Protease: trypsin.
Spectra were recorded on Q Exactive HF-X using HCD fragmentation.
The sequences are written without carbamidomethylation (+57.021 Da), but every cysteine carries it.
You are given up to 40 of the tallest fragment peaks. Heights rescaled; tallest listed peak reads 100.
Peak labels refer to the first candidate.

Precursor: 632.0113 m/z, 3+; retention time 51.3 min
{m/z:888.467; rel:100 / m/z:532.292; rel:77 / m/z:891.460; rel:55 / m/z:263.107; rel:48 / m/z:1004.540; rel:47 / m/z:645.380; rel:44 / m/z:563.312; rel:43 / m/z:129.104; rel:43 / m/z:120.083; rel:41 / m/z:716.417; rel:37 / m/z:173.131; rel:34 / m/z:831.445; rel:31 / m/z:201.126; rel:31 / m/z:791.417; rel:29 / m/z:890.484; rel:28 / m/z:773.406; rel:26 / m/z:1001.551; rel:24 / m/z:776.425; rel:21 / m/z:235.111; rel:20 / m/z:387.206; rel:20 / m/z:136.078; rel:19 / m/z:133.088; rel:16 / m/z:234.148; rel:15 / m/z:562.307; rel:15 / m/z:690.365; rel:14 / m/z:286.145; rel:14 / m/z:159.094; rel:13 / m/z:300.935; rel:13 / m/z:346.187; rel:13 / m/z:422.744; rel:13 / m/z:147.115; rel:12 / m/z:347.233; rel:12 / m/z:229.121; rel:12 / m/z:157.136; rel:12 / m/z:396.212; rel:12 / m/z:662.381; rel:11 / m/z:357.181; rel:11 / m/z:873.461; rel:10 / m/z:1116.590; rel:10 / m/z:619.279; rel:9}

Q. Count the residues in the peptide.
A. Length: 17 residues.

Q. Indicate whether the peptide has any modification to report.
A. No modifications to list.

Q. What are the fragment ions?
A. {"y1 +K": 147.115, "y2 +S": 234.148, "y3 +L": 347.233, "y5 +SE": 563.312, "y6 +V": 662.381, "y7 +N": 776.425, "y8 +D": 891.460, "y9 +I": 1004.540, "b5": 562.307, "b6 +Q": 690.365, "b7 +T": 791.417, "b7^2": 396.212, "b8 +V": 890.484, "y1-H2O": 129.104, "b7-H2O^2": 387.206, "b8-NH3": 873.461, "immonium Y": 136.078}

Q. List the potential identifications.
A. KYGNVQTVIDNVSELSK
Confidence: confident, 99%
Not ruled out: none

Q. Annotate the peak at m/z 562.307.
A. For m/z 562.307, the assignment is b5: the first 5 residues (KYGNV), charge 1+.

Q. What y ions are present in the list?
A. y1, y2, y3, y5, y6, y7, y8 and y9.

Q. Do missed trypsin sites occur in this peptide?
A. 1, namely after K1.